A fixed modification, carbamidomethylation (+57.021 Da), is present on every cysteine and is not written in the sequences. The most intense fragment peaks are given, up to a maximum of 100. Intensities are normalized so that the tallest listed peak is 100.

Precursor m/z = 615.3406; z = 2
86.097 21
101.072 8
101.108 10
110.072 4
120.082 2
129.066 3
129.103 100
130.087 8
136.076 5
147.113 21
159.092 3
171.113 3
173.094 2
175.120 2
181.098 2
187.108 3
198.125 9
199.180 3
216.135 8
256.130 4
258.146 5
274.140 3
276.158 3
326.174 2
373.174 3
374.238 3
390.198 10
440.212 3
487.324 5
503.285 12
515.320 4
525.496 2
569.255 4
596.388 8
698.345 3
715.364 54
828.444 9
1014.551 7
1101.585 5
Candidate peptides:
* KSSVIPDLNEK (99%)
PTMs: none; Molecular formula: C53H92N14O19; Calculated monoisotopic mass: 1228.6663 Da; Precursor mass error: +0.3 ppm; Share of listed intensity explained: 86%; Bond coverage: 8 of 10; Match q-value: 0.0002; Measured neutral mass: 1228.667 Da
Interpreted peaks:
129.103 y1-H2O
715.364 y6
86.097 immonium L/I
147.113 y1
503.285 y4
390.198 y3
101.108 a1
198.125 b2-H2O
828.444 y7
216.135 b2
130.087 y1-NH3
1014.551 y9
1101.585 y10
258.146 y2-H2O
487.324 a5
569.255 PDLNE internal
515.320 b5
256.130 SSV-H2O internal
276.158 y2
274.140 SSV internal
373.174 y3-NH3
187.108 SV internal
698.345 y6-NH3
326.174 IPD internal

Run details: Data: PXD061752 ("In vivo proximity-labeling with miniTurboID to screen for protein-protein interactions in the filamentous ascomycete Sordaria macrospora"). Sample: Sordaria macrospora. Sample details: material: mycelium, biotin affinity-enriched proteins; medium: Biomalt maize medium. The enzyme used for digestion was trypsin. The mass spectrometer was Q Exactive HF. Fragment m/z values are singly charged equivalents where a charge could be assigned, and as recorded otherwise.